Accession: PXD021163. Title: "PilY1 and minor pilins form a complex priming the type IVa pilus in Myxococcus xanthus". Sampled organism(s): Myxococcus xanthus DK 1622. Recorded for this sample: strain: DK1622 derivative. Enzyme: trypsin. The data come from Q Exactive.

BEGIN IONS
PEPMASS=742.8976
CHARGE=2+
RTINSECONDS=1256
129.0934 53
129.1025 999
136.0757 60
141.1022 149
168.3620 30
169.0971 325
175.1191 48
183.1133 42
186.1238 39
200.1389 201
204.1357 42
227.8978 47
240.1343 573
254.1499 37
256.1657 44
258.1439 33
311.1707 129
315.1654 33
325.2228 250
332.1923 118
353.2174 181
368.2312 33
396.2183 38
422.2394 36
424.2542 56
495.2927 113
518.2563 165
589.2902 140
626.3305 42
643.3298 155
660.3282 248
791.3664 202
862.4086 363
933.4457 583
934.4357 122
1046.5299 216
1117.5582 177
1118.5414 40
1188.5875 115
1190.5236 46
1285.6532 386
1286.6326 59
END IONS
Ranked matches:
#1 AKPAAIAAMAAGEQGK	99%
Modifications: none
Calculated mass: 1483.7817 Da
Precursor mass error: -0.7 ppm
Share of listed intensity explained: 85%
Bond coverage: 12 of 15
From protein: DSBA-like thioredoxin domain protein (MXAN_3206, Q1D7G6)
Residues: 14-29
Stretches of unproven order: A1-K2, G12-E13, G15-K16
Peak annotations:
m/z 129.10: y1-H2O
m/z 141.10: int. PA-CO
m/z 169.10: int. PA
m/z 183.11: b2-NH3
m/z 186.12: y2-H2O
m/z 200.14: b2
m/z 204.14: y2
m/z 240.13: int. PAA
m/z 256.17: int. AAI
m/z 315.17: y3-NH3
m/z 332.19: y3
m/z 353.22: int. PAAI
m/z 368.23: b4
m/z 422.24: b5-NH3
m/z 424.25: int. PAAIA
m/z 495.29: int. PAAIAA
m/z 518.26: y5
m/z 589.29: y6
m/z 643.33: y14++
m/z 660.33: y7
m/z 791.37: y8
m/z 862.41: y9
m/z 933.45: y10
m/z 1046.53: y11
m/z 1117.56: y12
m/z 1188.59: y13
m/z 1285.65: y14